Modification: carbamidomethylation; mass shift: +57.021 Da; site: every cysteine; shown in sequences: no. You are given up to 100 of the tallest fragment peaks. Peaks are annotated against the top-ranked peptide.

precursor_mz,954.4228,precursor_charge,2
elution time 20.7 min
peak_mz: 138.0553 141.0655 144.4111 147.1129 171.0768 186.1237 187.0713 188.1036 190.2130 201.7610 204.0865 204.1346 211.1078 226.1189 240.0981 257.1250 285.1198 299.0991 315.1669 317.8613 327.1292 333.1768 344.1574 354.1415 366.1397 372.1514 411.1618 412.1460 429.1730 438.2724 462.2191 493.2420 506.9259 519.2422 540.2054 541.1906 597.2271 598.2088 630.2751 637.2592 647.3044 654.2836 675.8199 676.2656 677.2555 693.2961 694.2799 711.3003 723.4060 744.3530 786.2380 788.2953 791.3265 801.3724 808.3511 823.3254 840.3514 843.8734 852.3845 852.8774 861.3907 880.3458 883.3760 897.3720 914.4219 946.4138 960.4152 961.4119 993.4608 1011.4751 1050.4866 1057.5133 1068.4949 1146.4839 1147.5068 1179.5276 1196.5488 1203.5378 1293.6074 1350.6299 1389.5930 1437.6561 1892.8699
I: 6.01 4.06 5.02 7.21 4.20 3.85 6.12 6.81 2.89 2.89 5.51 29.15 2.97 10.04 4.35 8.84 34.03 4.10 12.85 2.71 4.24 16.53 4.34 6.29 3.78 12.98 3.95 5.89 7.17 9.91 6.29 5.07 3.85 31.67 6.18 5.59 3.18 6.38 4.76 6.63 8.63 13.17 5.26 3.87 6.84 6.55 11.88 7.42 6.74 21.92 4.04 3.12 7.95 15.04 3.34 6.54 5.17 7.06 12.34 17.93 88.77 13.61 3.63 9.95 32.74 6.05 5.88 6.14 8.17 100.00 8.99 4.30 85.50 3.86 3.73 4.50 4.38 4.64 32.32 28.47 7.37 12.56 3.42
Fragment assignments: {"y1": 147.1129, "y2": 204.1346, "y3": 333.1768, "y4": 462.2191, "y5": 519.2422, "y6": 647.3044, "y7": 744.3530, "y8": 801.3724, "y9": 914.4219, "y10": 1011.4751, "y11": 1068.4949, "y12": 1196.5488, "y13": 1293.6074, "y14": 1350.6299, "y14 2+": 675.8199, "y15": 1437.6561, "y18 2+": 861.3907, "b2": 187.0713, "b9": 840.3514, "b10": 897.3720, "b15": 1389.5930, "y2-H2O": 186.1237, "y3-H2O": 315.1669, "y6-NH3": 630.2751, "y10-H2O": 993.4608, "y11-H2O": 1050.4866, "y12-NH3": 1179.5276, "y18-H2O 2+": 852.3845, "y18-NH3 2+": 852.8774, "b6-H2O": 540.2054, "b6-NH3": 541.1906, "b7-H2O": 597.2271, "b7-NH3": 598.2088, "b8-H2O": 694.2799, "b9-NH3": 823.3254, "b10-NH3": 880.3458, "b13-H2O": 1146.4839, "int(P(ox)G)": 171.0768, "int(PP(ox))": 211.1078, "int(PQ)": 226.1189, "int(P(ox)GN)": 285.1198, "int(P(ox)GNS)": 372.1514, "int(P(ox)GNSG)": 429.1730, "int(PQGPP(ox))": 493.2420}
Proposed sequence: GEP(ox)GNSGPQGPP(ox)GPQGEEGK
Conf.: 0.70
Other possibilities: other - 0.30

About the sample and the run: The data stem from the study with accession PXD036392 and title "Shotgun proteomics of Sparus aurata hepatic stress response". Sample species: Sparus aurata. Sample conditions: material: liver; trial: overcrowding; time: 54 days. Protease used: trypsin. Instrument for these spectra: Q Exactive.